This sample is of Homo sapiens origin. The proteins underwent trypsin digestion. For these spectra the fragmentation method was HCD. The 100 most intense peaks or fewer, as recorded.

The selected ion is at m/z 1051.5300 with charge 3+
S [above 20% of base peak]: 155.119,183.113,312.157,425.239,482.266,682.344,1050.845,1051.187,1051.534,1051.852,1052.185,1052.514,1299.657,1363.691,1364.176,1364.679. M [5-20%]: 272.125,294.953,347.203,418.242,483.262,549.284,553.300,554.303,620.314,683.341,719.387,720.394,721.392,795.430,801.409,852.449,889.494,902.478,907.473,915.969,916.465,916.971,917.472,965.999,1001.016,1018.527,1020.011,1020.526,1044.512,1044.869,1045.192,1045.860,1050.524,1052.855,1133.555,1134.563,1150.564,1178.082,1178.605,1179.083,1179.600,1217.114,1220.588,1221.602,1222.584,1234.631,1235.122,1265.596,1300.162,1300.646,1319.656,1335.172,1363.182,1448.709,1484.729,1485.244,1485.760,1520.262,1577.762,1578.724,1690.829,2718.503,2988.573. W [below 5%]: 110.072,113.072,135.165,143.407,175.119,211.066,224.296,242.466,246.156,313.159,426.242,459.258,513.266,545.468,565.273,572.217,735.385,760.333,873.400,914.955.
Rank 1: [+43.0058]-AAELGAELGAQAISHLEEVSDEGIVAMATAR
Confidence: 99%
Modified residues: carbamylation on the N-terminus
Monoisotopic mass: 3151.5456 Da
Error: +7.2 ppm
Intensity explained: 22%
Bonds covered: 18 of 30
Organism: Homo sapiens
Labelled peaks: y(1) +R (175.12), y(2) +A (246.16), y(3) +T (347.20), y(4) +A (418.24), y(5) +M (549.28), y(6) +A (620.31), y(7) +V (719.39), y(9) +GI (889.49), y(10) +E (1018.53), y(11) +D (1133.56), y(12) +S (1220.59), y(13) +V (1319.66), y(14) +E (1448.71), y(15) +E (1577.76), y(16) +L (1690.83), y(23) 2+ (1178.08), y(24) 2+ +L (1234.63), y(27) 2+ +GAE (1363.18), b(13)-NH3 (1221.60), precursor-NH3 3+ (1045.86), imm(H) (110.07), y(7) M+1 (720.39), y(11) M+1 (1134.56), y(24) 2+ M+1 (1235.12), y(27) 2+ M+1 (1363.69)